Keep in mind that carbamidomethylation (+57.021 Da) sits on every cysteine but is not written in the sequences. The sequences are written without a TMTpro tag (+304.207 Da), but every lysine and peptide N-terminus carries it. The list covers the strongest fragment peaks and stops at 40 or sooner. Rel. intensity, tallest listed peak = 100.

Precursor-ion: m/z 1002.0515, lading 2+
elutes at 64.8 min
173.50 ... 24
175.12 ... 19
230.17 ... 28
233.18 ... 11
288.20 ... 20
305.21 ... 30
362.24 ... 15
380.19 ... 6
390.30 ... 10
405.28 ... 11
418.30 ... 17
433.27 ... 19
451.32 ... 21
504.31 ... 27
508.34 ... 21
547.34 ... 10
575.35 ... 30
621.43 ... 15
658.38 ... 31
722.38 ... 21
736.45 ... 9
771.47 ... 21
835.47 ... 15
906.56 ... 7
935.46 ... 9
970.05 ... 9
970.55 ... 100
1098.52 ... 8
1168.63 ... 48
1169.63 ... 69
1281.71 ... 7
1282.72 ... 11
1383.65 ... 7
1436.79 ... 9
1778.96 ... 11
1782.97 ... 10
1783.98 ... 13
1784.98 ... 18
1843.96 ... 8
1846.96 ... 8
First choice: GAAAM(ox)IPGPQTVATEIR (almost certain)
Calculated mass: 2002.0842 Da | Precursor error: +2.1 ppm | Matched intensity: 52% | Source protein: Band 4.1-like protein 1 (Epb41l1, Q9WTP0) | Position in protein: 763-779 | Species: Rattus norvegicus | Precursor neutral mass: 2002.088 Da | Residues whose order the peaks leave open: P7-E15
Matched peaks: 175.12 (y1), 288.20 (y2), 1168.63 (y11), 1281.71 (y12), 362.24 (b1), 433.27 (b2), 504.31 (b3), 575.35 (b4), 722.38 (b5), 835.47 (b6), 658.38 (b5-64), 771.47 (b6-64), 405.28 (a2), 970.05 (prec-64^2+), 380.19 (int PGPQ), 305.21 (whole tag), 1169.63 (y11 isotope), 1282.72 (y12 isotope)

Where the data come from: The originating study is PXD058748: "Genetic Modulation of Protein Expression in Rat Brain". Source species: Rattus norvegicus. The sample: material: whole brain. Proteins were subjected to digestion with trypsin. Instrument: Orbitrap Fusion, HCD.